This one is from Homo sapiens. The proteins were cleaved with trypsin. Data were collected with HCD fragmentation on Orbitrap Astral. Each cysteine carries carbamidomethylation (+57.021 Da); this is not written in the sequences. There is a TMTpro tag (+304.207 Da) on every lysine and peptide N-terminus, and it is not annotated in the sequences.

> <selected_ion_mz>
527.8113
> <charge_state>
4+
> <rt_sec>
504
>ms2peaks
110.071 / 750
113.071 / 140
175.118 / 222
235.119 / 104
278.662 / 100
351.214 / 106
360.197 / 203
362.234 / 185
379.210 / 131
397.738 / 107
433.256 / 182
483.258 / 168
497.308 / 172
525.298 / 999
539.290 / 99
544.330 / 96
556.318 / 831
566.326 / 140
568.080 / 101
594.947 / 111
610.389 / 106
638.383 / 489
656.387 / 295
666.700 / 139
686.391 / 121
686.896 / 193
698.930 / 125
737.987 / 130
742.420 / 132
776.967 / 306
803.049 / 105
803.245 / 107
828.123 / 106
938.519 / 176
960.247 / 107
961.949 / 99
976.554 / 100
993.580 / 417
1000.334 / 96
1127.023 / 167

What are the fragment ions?
175.118 y(1), 360.197 y(3), 556.318 y(5), 278.662 y(5)++, 993.580 y(9), 686.391 y(13)++, 362.234 b(1), 525.298 b(2), 638.383 b(3), 656.387 b(10)++, 539.290 y(5)-NH3, 976.554 y(9)-NH3, 610.389 a(3), 235.119 int HP, 110.071 imm H, 686.896 y(13)++ iso1

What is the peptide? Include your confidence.
GYIVGAIHPVIQPVGQR - 99%

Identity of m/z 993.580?
At m/z 993.580 the ion is y(9), which denotes the last 9 residues (PVIQPVGQR), charge 1+.

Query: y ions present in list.
y1, y3, y5, y9 and y13.